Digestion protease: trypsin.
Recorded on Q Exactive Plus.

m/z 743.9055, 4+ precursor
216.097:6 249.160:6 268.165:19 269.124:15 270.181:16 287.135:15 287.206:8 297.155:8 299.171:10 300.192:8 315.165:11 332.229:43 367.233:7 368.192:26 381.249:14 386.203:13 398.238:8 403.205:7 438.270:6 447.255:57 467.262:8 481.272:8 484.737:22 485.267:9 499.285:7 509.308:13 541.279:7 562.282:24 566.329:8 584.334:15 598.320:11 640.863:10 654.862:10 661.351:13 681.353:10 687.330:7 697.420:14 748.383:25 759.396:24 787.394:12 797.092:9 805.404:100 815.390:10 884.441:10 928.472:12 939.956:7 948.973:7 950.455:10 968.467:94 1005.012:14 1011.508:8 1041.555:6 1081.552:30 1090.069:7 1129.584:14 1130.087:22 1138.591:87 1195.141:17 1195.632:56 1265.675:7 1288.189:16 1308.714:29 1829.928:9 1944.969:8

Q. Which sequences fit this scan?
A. VVAQSVLPGILQGDKSDALLYGSVDN[Deamidated]GKK (98%)

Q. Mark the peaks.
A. {"216.097": "int(QS)", "268.165": "int(LPG)", "269.124": "int(AQS-H2O)", "270.181": "b3", "287.135": "int(AQS)", "297.155": "int(QSV-H2O)", "299.171": "int(VAQ)", "300.192": "int(SVL)", "315.165": "int(QSV)", "332.229": "y3", "367.233": "int(VLPG)", "381.249": "int(LPGI)", "386.203": "int(VAQS)", "398.238": "b4", "403.205": "y8++", "447.255": "y4", "467.262": "b5-H2O", "484.737": "y9++", "485.267": "b5", "509.308": "int(PGILQ)", "541.279": "y10++", "562.282": "y5", "566.329": "b6-H2O", "584.334": "b6", "661.351": "y6", "697.420": "b7", "748.383": "y7", "759.396": "y22+++", "787.394": "y8-H2O", "797.092": "y23+++", "805.404": "y8", "884.441": "y17++", "939.956": "y18-NH3++", "950.455": "y9-H2O", "968.467": "y9", "1005.012": "y19++", "1081.552": "y10", "1090.069": "y21++", "1129.584": "y22-H2O++", "1130.087": "y22-NH3++", "1138.591": "y22++", "1195.141": "y23++", "1265.675": "y12", "1288.189": "y25++"}

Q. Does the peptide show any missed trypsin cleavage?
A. 2 left uncut: after K15 and K28.

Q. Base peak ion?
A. For m/z 805.404, the assignment is y8: the last 8 residues (GSVDNGKK), charge 1+.